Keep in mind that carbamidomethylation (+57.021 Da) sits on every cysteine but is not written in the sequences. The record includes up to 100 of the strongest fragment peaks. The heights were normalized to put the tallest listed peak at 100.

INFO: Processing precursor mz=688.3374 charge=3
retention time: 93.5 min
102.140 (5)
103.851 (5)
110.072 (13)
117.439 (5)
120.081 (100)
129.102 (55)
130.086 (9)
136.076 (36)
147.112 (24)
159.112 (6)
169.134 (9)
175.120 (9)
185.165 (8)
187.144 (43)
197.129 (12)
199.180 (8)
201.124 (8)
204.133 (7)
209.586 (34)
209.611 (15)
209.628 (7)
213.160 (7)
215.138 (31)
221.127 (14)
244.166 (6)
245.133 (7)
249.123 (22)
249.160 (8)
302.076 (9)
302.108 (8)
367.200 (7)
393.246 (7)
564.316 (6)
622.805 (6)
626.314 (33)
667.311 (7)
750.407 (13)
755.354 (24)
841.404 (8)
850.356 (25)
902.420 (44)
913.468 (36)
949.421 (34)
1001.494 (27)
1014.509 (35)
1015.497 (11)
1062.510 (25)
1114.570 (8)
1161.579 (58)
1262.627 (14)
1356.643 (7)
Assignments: y1 (147.112), y2 (204.133), y3 (367.200), y6 (626.314), y7 (755.354), y8 (902.420), y9 (1001.494), y10 (1114.570), b7 (850.356), b8 (949.421), b9 (1062.510), b10 (1161.579), y1-18 (129.102), y1-17 (130.086), int. VL-28 (185.165), int. VL (213.160), Imm-F (120.081), Imm-Y (136.076)
Hits:
- DKSDFQEVLVFESATYGK (prob. 99%)
Precursor mass error: +0.4 ppm
Bond coverage: 9 of 17
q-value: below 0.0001
Order taken from the database: D1-E7, S13-T15

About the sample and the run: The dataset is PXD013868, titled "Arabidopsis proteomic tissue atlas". Sample from Arabidopsis thaliana. Recorded for this sample: strain: Columbia-0; genotype: wild type. Proteolysis: trypsin. Mass spectrometer Q Exactive HF, fragmentation HCD.